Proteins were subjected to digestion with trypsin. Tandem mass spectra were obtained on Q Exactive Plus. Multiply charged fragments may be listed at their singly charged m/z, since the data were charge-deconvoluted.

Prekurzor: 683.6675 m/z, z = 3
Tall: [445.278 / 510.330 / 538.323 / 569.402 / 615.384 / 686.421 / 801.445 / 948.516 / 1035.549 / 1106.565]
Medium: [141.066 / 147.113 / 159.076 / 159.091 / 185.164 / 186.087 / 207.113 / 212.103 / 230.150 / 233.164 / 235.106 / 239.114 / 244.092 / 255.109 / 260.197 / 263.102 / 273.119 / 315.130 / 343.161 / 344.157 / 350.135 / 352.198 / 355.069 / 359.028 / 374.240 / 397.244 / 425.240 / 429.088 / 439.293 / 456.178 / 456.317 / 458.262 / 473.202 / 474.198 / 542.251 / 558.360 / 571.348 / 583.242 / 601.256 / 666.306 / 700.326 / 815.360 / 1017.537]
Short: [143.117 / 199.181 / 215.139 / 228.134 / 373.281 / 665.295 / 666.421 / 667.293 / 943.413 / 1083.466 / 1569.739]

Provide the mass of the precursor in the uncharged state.
2047.981 Da, found by subtracting 1.00728 from the m/z and multiplying the difference by 3.

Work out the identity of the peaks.
147.11,y1 +K
260.20,y2 +I
374.24,y3 +N
445.28,y4 +A
558.36,y5 +I
615.38,y6 +G
686.42,y7 +A
801.45,y8 +D
948.52,y9 +F
1035.55,y10 +S
159.08,b2 +GT
273.12,b3 +N
344.16,b4 +A
473.20,b5 +E
601.26,b7 +GA
700.33,b8 +V
815.36,b9 +D
943.41,b10 +Q
1017.54,y10-H2O
141.07,b2-H2O
255.11,b3-H2O
456.18,b5-NH3
583.24,b7-H2O
1083.47,b12-H2O
186.09,NA internal
207.11,SF-CO internal
228.13,NI internal
235.11,SF internal
244.09,DQ internal
263.10,FD internal
315.13,NAE internal
343.16,VDQ internal
350.14,SFD internal

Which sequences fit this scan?
GTNAEGAVDQASFDAGIANIK (0.99)

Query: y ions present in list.
y1, y2, y3, y4, y5, y6, y7, y8, y9 and y10.

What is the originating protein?
Tetratricopeptide repeat-containing protein (SAMN05444388_1117, A0A1M5T6F1), residues 353 to 373.

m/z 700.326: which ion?
What appears at m/z 700.326 is b8, namely the first 8 residues (GTNAEGAV), charge 1+.

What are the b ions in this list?
b2, b3, b4, b5, b7, b8, b9 and b10.